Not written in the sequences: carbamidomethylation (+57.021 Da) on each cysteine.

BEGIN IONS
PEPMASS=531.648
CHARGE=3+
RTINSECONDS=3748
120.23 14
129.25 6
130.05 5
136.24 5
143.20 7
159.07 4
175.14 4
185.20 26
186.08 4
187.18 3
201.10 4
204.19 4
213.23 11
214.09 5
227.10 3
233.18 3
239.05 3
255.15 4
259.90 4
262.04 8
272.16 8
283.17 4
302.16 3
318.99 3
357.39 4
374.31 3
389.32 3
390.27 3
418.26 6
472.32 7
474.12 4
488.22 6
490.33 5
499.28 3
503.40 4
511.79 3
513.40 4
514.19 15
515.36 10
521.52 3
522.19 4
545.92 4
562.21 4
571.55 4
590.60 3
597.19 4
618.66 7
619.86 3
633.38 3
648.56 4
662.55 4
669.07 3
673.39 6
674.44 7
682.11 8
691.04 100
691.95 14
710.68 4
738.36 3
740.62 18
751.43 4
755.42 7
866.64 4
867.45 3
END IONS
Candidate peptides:
#1 LVGSLTRPPLTWPR - 0.99
Theoretical neutral mass: 1591.9198 Da; Explained intensity: 39%; Backbone bonds with an ion: 4 of 13; Neutral mass: 1591.922 Da
Marked peaks: immonium W at 159.07; y1+ at 175.14; a2+ at 185.20; b2+ at 213.23; y2+ at 272.16; y12++ at 691.04; y13++ at 740.62; y6-H2O+ at 751.43

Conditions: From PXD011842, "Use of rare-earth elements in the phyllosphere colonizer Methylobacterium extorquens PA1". Sample from Methylorubrum extorquens PA1. Experimental condition: strain: PA1; material: bacterial cells. Proteins were cut into peptides with trypsin. MS2 spectra: HCD, acquired on Orbitrap Fusion. Fragment m/z values are accurate only to about 0.5.